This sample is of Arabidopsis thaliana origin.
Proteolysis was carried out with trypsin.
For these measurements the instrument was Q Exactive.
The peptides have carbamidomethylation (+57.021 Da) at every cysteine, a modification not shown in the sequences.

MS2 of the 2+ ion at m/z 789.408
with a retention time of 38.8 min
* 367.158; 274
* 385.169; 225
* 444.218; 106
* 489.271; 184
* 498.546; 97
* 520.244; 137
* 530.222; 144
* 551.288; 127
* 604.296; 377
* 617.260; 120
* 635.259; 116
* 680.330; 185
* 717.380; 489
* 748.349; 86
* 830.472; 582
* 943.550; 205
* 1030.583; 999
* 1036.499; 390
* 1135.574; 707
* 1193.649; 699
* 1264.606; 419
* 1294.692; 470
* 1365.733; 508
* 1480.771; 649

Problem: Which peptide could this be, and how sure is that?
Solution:
1) PDATYSILIDNVEK (prob. 99%)

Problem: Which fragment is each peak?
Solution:
y9	1030.58
y10	1193.65
y13	1480.77
y7	830.47
y12	1365.73
y6	717.38
y11	1294.69
y5	604.30
b4-H2O	367.16
b4	385.17
y8	943.55
y4	489.27
b5-H2O	530.22
b6-H2O	617.26
b6	635.26
b7	748.35

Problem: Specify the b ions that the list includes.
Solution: b4, b6 and b7.

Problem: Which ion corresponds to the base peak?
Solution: m/z 1030.583 = y9; the last 9 residues (SILIDNVEK), charge 1+.

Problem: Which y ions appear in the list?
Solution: y4, y5, y6, y7, y8, y9, y10, y11, y12 and y13.

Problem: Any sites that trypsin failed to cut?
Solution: No missed sites.